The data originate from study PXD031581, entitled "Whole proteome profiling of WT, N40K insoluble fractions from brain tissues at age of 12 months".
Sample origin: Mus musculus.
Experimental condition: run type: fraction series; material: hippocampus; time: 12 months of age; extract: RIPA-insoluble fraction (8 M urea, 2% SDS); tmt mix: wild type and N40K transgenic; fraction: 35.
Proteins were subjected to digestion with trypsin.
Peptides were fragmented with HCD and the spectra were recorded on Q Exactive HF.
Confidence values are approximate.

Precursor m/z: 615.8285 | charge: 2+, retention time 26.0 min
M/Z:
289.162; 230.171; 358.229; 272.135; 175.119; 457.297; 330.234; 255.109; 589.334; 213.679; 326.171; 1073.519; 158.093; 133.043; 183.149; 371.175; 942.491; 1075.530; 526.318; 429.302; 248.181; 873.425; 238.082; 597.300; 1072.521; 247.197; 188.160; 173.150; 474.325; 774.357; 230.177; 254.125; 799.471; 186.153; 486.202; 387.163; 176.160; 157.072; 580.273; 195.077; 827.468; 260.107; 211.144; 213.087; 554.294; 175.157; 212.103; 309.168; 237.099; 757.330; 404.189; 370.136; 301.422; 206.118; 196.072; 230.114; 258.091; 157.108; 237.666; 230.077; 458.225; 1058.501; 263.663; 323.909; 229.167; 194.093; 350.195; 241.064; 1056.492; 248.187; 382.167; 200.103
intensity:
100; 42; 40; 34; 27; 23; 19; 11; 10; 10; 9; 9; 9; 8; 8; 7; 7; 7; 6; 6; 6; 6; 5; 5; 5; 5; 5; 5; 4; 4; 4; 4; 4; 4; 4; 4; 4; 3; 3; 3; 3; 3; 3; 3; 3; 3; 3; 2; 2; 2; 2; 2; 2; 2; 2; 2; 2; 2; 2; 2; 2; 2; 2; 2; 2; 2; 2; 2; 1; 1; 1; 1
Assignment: (+229.16)-QVC(+57.02)PLDNR (99%)
PTMs: a TMT 6/10/11-plex tag on the N-terminus and carbamidomethylation on C3
Chemical formula: C48[13C]4H88N15[15N]O16S
Calculated mass: 1229.6389 Da
Species: Mus musculus
Precursor neutral mass: 1229.642 Da
Fragment matches: imm. C(cam) 133.04, y1-H2O 157.11, y1-NH3 158.09, y1 175.12, internal PL-CO 183.15, internal PL 211.14, internal DN 230.08, tag ion 230.17, internal C(+57.02)P 258.09, internal VC(+57.02) 260.11, y2-NH3 272.14, y2 289.16, internal PLD 326.17, a1 330.23, b1 358.23, internal C(+57.02)PL 371.18, y3-NH3 387.16, y3 404.19, a2 429.30, b2 457.30, internal C(+57.02)PLD 486.20, a3 589.33, y5-NH3 597.30, y6-NH3 757.33, y6 774.36, a5 799.47, b5 827.47, y7 873.43, b6 942.49